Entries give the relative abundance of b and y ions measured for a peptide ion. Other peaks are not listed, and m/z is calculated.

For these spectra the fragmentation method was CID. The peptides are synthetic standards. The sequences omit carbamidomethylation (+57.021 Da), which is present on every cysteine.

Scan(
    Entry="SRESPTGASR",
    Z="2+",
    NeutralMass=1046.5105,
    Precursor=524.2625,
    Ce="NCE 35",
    mz_array=np.array([175.119, 244.140, 246.132, 262.151, 329.661, 338.175, 358.172, 373.183, 390.210, 460.215, 480.746, 491.257, 588.310, 658.315, 675.342, 715.337, 786.374, 804.385, 873.406]),
    intensity_array=np.array([41, 22, 9, 13, 4, 22, 13, 39, 20, 39, 11, 9, 80, 20, 100, 9, 50, 61, 59]),
    annotation=["y1", "b2", "y5^2", "y2", "b6^2", "y7^2", "b7^2", "b3", "y4", "b4", "y9^2", "y5", "y6", "b6", "y7", "b7", "b8", "y8", "b9"]
)

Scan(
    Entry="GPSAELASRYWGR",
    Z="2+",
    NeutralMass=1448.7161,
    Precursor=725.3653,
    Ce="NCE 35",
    mz_array=np.array([232.140, 242.114, 313.151, 412.712, 418.220, 435.227, 442.193, 448.230, 504.772, 516.759, 555.277, 569.294, 581.283, 604.812, 609.799, 626.314, 638.309, 648.328, 696.855, 713.346, 737.384, 824.416, 869.448, 895.453, 1008.537, 1032.511, 1137.580, 1208.617, 1218.590, 1275.612, 1295.649]),
    intensity_array=np.array([5, 5, 6, 3, 18, 3, 8, 9, 100, 2, 15, 11, 51, 18, 7, 11, 10, 33, 32, 14, 3, 10, 34, 13, 11, 26, 4, 3, 20, 46, 2]),
    annotation=["y2", "b3", "b4", "y6^2", "y3", "b9^2", "b5", "y7^2", "y8^2", "b10^2", "b6", "y9^2", "y4", "y10^2", "b11^2", "b7", "b12^2", "y11^2", "y12^2", "b8", "y5", "y6", "b9", "y7", "y8", "b10", "y9", "y10", "b11", "b12", "y11"]
)

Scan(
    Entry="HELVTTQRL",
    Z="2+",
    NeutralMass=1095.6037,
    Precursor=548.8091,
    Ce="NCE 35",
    mz_array=np.array([267.109, 288.203, 380.193, 416.262, 479.261, 480.280, 483.262, 517.309, 580.309, 618.357, 681.357, 717.425, 809.415, 830.509, 959.552]),
    intensity_array=np.array([51, 2, 14, 6, 23, 3, 26, 15, 3, 44, 3, 45, 1, 100, 32]),
    annotation=["b2", "y2", "b3", "y3", "b4", "y8^2", "b8^2", "y4", "b5", "y5", "b6", "y6", "b7", "y7", "y8"]
)

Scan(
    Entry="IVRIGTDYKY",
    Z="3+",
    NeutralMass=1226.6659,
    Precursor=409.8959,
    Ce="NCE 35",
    mz_array=np.array([182.081, 185.134, 213.160, 241.676, 270.187, 294.637, 310.176, 320.711, 345.161, 369.261, 373.671, 378.224, 473.239, 482.345, 508.264, 523.803, 539.366, 557.798, 588.266, 640.414, 689.314, 746.336, 755.441, 918.504]),
    intensity_array=np.array([7, 28, 16, 1, 2, 5, 5, 4, 5, 13, 3, 18, 26, 4, 100, 8, 7, 95, 11, 2, 3, 1, 2, 3]),
    annotation=["y1", "b3^2", "b2", "b4^2", "b5^2", "y4^2", "y2", "b6^2", "y5^2", "b3", "y6^2", "b7^2", "y3", "b4", "y8^2", "b9^2", "b5", "y9^2", "y4", "b6", "y5", "y6", "b7", "b8"]
)

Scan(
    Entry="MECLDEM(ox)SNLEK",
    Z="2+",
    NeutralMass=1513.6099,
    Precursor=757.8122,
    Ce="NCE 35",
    mz_array=np.array([261.090, 276.155, 389.239, 421.121, 503.282, 534.205, 590.314, 627.771, 649.232, 692.292, 737.350, 778.275, 866.392, 925.310, 981.419, 1012.342, 1094.503, 1126.385, 1239.469, 1254.534, 1368.512, 1383.577]),
    intensity_array=np.array([9, 7, 14, 30, 9, 10, 24, 100, 21, 10, 20, 5, 34, 11, 83, 6, 36, 5, 15, 36, 14, 2]),
    annotation=["b2", "y2", "y3", "b3", "y4", "b4", "y5", "y10^2", "b5", "y11^2", "y6", "b6", "y7", "b7", "y8", "b8", "y9", "b9", "b10", "y10", "b11", "y11"]
)

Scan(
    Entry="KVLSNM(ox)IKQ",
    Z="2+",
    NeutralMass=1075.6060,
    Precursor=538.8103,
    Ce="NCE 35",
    mz_array=np.array([228.171, 268.149, 275.171, 341.255, 345.186, 388.255, 425.229, 428.287, 465.776, 474.763, 649.334, 689.365, 736.366, 802.449, 849.450, 930.544, 948.518]),
    intensity_array=np.array([13, 4, 27, 22, 4, 13, 7, 9, 16, 27, 11, 16, 49, 93, 91, 100, 58]),
    annotation=["b2", "y4^2", "y2", "b3", "b6^2", "y3", "y7^2", "b4", "b8^2", "y8^2", "y5", "b6", "y6", "b7", "y7", "b8", "y8"]
)

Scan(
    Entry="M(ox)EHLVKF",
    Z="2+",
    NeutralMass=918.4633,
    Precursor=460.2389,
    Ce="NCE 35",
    mz_array=np.array([166.086, 277.085, 294.181, 313.652, 322.200, 377.699, 386.721, 393.250, 414.144, 506.334, 527.228, 626.297, 643.393, 754.392, 772.435]),
    intensity_array=np.array([19, 8, 35, 2, 11, 28, 22, 13, 15, 10, 20, 100, 19, 23, 7]),
    annotation=["y1", "b2", "y2", "b5^2", "y5^2", "b6^2", "y6^2", "y3", "b3", "y4", "b4", "b5", "y5", "b6", "y6"]
)

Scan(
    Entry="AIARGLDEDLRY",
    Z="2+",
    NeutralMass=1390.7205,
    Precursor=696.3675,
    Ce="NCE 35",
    mz_array=np.array([412.267, 451.266, 566.293, 582.372, 605.831, 697.399, 810.363, 826.442, 923.447, 941.469, 980.468, 1054.553]),
    intensity_array=np.array([3, 84, 3, 2, 10, 3, 2, 5, 2, 100, 5, 3]),
    annotation=["b4", "y3", "y4", "b6", "b11^2", "b7", "y6", "b8", "y7", "b9", "y8", "b10"]
)

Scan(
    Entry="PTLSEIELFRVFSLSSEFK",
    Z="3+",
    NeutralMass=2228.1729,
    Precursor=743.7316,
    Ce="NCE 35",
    mz_array=np.array([294.181, 312.192, 399.224, 510.256, 528.266, 593.827, 597.288, 600.325, 641.350, 643.361, 673.859, 710.372, 716.895, 730.401, 760.411, 770.393, 794.922, 797.404, 816.953, 851.464, 860.469, 883.477, 915.985, 944.472, 959.501, 968.507, 1016.044, 1042.041, 1043.541, 1066.567]),
    intensity_array=np.array([7, 1, 2, 4, 3, 4, 6, 4, 3, 8, 5, 3, 5, 10, 2, 2, 15, 6, 2, 26, 2, 3, 22, 6, 70, 3, 100, 1, 3, 43]),
    annotation=["y2", "b3", "b4", "y4", "b5", "b10^2", "y5", "y10^2", "b6", "b11^2", "y11^2", "y6", "b12^2", "y12^2", "b13^2", "b7", "y13^2", "y7", "b14^2", "y14^2", "b15^2", "b8", "y15^2", "y8", "y16^2", "b17^2", "y17^2", "b18^2", "y9", "y18^2"]
)

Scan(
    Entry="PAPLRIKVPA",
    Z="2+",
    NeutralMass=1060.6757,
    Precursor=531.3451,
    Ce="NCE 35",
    mz_array=np.array([169.097, 187.108, 286.176, 342.232, 388.761, 398.774, 414.271, 438.295, 447.300, 482.819, 486.821, 648.419, 683.456, 776.514, 796.540, 875.583, 893.593, 964.630]),
    intensity_array=np.array([4, 46, 12, 1, 4, 2, 2, 23, 100, 11, 16, 2, 3, 29, 3, 95, 24, 1]),
    annotation=["b2", "y2", "y3", "y6^2", "b7^2", "y7^2", "y4", "b8^2", "y8^2", "y9^2", "b9^2", "b6", "y6", "b7", "y7", "b8", "y8", "y9"]
)

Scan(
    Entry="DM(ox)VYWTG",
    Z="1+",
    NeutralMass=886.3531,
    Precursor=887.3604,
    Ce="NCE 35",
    mz_array=np.array([263.070, 362.138, 363.166, 525.201, 526.230, 625.298, 711.281, 772.333, 812.328]),
    intensity_array=np.array([2, 11, 1, 25, 7, 7, 100, 13, 96]),
    annotation=["b2", "b3", "y3", "b4", "y4", "y5", "b5", "y6", "b6"]
)

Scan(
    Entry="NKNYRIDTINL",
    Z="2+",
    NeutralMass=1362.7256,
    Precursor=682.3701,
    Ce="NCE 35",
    mz_array=np.array([243.145, 246.145, 357.188, 359.229, 395.222, 452.735, 460.277, 503.259, 504.280, 520.251, 559.801, 561.301, 575.304, 616.823, 625.349, 676.353, 789.437, 844.489, 904.464, 1005.511, 1007.552, 1118.595, 1121.595]),
    intensity_array=np.array([15, 10, 5, 3, 3, 4, 6, 10, 2, 5, 30, 3, 5, 100, 35, 3, 9, 4, 35, 8, 10, 32, 22]),
    annotation=["b2", "y2", "b3", "y3", "b6^2", "b7^2", "y4", "b8^2", "y8^2", "b4", "b9^2", "y9^2", "y5", "b10^2", "y10^2", "b5", "b6", "y7", "b7", "b8", "y8", "b9", "y9"]
)

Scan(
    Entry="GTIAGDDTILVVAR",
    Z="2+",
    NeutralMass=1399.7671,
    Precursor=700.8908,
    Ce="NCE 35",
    mz_array=np.array([246.156, 272.160, 343.198, 345.224, 400.219, 443.771, 444.293, 501.285, 515.246, 529.796, 557.377, 565.314, 621.856, 630.273, 670.461, 672.380, 731.321, 771.509, 844.405, 886.536, 957.489, 1001.563, 1056.557, 1058.584, 1129.621, 1155.626, 1226.663, 1242.705]),
    intensity_array=np.array([13, 4, 15, 51, 3, 2, 37, 2, 6, 2, 43, 7, 39, 10, 24, 11, 7, 15, 16, 20, 15, 23, 27, 100, 41, 15, 3, 2]),
    annotation=["y2", "b3", "b4", "y3", "b5", "y8^2", "y4", "y9^2", "b6", "y10^2", "y5", "y11^2", "y12^2", "b7", "y6", "y13^2", "b8", "y7", "b9", "y8", "b10", "y9", "b11", "y10", "y11", "b12", "b13", "y12"]
)

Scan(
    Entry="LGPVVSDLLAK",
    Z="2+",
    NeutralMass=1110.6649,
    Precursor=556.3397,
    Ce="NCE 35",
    mz_array=np.array([268.166, 367.234, 444.318, 466.302, 471.287, 499.798, 646.377, 668.361, 745.445, 844.514, 894.529, 941.567, 965.567, 998.588]),
    intensity_array=np.array([1, 3, 2, 20, 100, 7, 19, 3, 19, 3, 2, 2, 1, 3]),
    annotation=["b3", "b4", "y4", "b5", "y9^2", "y10^2", "y6", "b7", "y7", "y8", "b9", "y9", "b10", "y10"]
)